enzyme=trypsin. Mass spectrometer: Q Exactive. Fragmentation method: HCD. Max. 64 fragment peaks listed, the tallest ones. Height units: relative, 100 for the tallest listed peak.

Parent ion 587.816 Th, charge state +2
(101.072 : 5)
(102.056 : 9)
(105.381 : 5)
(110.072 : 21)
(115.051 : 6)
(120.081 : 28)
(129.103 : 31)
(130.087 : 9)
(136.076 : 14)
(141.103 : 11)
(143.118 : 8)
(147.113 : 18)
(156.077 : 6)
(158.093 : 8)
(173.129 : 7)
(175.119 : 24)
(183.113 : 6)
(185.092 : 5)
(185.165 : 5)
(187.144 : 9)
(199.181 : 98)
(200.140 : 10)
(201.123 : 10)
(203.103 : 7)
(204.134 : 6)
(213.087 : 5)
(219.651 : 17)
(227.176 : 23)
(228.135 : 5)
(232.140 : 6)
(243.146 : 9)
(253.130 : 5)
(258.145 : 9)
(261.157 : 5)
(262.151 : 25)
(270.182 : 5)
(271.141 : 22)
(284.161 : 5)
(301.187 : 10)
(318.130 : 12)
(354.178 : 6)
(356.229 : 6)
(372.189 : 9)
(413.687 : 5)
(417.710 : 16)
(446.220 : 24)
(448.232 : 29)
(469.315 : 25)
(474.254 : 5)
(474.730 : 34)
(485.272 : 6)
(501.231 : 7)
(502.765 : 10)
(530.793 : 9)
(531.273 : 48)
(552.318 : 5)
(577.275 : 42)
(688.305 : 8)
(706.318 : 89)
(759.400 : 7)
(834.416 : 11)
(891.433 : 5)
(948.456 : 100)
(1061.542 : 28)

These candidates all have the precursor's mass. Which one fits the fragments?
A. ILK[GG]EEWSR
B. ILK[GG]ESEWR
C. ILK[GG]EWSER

A, i.e. ILK[GG]EEWSR. Matching b and y ions: 11 for A, 9 for B and 9 for C.

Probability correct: 99%
Ions assigned: 948.456 -> y6+, 199.181 -> a2+, 706.318 -> y5+, 531.273 -> y7++, 577.275 -> y4+, 474.730 -> y6++, 448.232 -> y3+, 1061.542 -> y7+, 469.315 -> b3+, 262.151 -> y2+, 175.119 -> y1+, 227.176 -> b2+, 372.189 -> internal-K[GG]E, 102.056 -> immonium E, 688.305 -> y5-H2O+, 158.093 -> y1-NH3+, 501.231 -> internal-K[GG]EE, 356.229 -> internal-LK[GG], 354.178 -> internal-K[GG]E-H2O, 485.272 -> internal-LK[GG]E